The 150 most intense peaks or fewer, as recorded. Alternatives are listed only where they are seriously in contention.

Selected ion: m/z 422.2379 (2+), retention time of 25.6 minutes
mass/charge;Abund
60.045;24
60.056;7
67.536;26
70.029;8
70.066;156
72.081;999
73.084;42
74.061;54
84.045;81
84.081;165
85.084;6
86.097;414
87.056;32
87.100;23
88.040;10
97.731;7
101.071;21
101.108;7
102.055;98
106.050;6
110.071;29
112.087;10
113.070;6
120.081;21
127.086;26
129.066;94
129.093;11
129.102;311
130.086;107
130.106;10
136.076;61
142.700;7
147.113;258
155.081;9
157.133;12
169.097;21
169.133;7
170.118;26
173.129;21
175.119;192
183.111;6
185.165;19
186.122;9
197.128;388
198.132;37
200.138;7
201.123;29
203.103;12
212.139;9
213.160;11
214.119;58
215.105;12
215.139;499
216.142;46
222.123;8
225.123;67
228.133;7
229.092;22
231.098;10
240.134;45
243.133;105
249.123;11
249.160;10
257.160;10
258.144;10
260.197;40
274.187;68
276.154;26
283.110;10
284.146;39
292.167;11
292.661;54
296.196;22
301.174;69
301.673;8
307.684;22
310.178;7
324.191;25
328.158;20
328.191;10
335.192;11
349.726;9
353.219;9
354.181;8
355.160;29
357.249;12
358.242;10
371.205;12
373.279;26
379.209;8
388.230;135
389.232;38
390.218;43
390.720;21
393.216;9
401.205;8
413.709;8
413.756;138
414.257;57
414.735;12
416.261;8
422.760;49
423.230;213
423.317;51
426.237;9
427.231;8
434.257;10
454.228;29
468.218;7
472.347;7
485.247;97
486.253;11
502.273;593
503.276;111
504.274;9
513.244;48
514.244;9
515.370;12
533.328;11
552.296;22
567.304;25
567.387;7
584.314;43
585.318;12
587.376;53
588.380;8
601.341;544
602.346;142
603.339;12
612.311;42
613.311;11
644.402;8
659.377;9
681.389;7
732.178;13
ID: EIVNNVR
How sure: 0.98
Molecular formula: C35H62N12O12
Mass error: +0.3 ppm
Intensity explained: 58%
Cleavages seen: 5 of 6
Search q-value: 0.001
Species: Homo sapiens
Neutral mass: 842.461 Da
Residues whose order the peaks leave open: E1-I2
Fragment annotation: 175.119 [y1], 274.187 [y2], 388.230 [y3], 502.273 [y4], 601.341 [y5], 301.174 [y5²⁺], 243.133 [b2], 257.160 [y2-NH3], 371.205 [y3-NH3], 485.247 [y4-NH3], 584.314 [y5-NH3], 292.661 [y5-NH3²⁺], 225.123 [b2-H2O], 324.191 [b3-H2O], 102.055 [a1], 215.139 [a2], 185.165 [internal-IV-CO], 186.122 [internal-VN-CO], 213.160 [internal-IV], 214.119 [internal-VN], 229.092 [internal-NN], 427.231 [internal-VNNV], 72.081 [immonium V], 84.045 [immonium E-H2O], 86.097 [immonium L/I], 87.056 [immonium N], 112.087 [immonium R-NH3], 73.084 [immonium V M+1], 87.100 [immonium L/I M+1], 216.142 [a2 M+1], 301.673 [y5²⁺ M+1], 389.232 [y3 M+1], 486.253 [y4-NH3 M+1], 503.276 [y4 M+1], 585.318 [y5-NH3 M+1], 602.346 [y5 M+1]

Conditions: Sample species: Homo sapiens. Conditions of this sample: strain: M9-ENL1; material: cell lysate; extract: neutravidin pull-down with biotinylated micheliolide probe. Digestion: trypsin. Instrument: Q Exactive Plus (fragmentation by HCD).